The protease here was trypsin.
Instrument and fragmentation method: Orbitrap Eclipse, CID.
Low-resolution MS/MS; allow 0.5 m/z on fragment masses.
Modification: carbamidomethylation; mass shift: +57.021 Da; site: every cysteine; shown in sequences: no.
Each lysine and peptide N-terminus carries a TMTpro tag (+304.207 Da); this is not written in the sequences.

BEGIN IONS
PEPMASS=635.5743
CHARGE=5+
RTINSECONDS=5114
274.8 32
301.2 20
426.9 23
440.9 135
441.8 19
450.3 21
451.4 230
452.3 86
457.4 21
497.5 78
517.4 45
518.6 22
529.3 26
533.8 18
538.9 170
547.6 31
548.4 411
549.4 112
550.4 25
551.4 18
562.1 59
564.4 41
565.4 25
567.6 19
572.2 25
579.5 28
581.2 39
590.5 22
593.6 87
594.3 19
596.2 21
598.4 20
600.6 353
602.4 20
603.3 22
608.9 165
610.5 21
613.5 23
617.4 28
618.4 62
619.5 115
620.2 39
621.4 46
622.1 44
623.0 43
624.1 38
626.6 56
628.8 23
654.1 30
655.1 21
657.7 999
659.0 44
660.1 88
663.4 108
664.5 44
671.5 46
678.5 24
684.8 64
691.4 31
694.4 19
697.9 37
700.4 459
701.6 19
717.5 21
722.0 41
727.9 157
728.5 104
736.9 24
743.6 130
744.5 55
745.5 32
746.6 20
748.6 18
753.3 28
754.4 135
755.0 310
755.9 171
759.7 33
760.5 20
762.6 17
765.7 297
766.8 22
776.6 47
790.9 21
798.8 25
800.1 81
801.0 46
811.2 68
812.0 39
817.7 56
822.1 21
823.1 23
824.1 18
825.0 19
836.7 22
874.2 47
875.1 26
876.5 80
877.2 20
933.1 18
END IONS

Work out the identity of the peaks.
ion	m/z
y1 +K	451.4
y2 +P	548.4
y3 +D	663.4
y4 +L	776.6
y6^2+ +YH	538.9
y8^2+ +LE	660.1
y13^3+	727.9
y14^3+ +L	765.7
b2 +VL	517.4
b4 +LL	743.6
b5^2+ +H	440.9
b11^3+	619.5
b13^3+ +LE	700.4
b17^3+	876.5
y1 M+1	452.3
y2 M+1	549.4
y3 M+1	664.5
b4 M+1	744.5

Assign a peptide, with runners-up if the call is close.
#1 VLLLHLEEGKDLEYHLDPK, probability 99%

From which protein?
Unconventional myosin-Va (MYO5A, Q9Y4I1), residues 37 to 55.

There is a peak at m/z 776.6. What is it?
The annotation at m/z 776.6 is y4, which stands for the last 4 residues (LDPK), charge 1+.

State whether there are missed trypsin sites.
1 (after K10).